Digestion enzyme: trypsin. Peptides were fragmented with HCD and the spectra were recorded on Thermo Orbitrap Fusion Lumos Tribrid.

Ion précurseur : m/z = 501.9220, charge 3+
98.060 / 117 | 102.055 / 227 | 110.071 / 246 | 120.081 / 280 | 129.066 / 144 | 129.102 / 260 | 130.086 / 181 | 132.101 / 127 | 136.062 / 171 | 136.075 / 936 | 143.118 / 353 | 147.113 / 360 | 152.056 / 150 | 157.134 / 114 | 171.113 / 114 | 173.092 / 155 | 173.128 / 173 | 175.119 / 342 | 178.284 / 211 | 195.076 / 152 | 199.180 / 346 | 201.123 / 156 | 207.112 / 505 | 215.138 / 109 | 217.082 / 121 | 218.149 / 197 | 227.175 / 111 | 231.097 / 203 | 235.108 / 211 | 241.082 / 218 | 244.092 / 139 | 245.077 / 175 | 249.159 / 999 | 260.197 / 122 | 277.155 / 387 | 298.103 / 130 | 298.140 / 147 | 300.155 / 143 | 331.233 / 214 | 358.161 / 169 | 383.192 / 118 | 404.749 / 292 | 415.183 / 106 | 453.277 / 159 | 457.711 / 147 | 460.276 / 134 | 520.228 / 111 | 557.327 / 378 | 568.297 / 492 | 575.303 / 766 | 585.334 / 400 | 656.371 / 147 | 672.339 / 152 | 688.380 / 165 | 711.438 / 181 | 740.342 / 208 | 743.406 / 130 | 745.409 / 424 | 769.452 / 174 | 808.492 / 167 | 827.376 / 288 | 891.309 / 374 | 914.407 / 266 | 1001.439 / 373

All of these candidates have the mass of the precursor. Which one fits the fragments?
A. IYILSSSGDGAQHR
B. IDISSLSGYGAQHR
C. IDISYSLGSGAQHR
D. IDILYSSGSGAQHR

IYILSSSGDGAQHR, candidate A. The b and y ions that match come to 8 for A, 2 for B, 2 for C and 2 for D.

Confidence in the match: almost certain, 99%
Matched peaks:
m/z 249.159: a2
m/z 136.075: Y immonium
m/z 568.297: y5
m/z 277.155: b2
m/z 1001.439: y10
m/z 175.119: y1
m/z 827.376: y8
m/z 914.407: y9
m/z 110.071: H immonium
m/z 740.342: y7
m/z 457.711: y9(2+)
m/z 244.092: internal DGA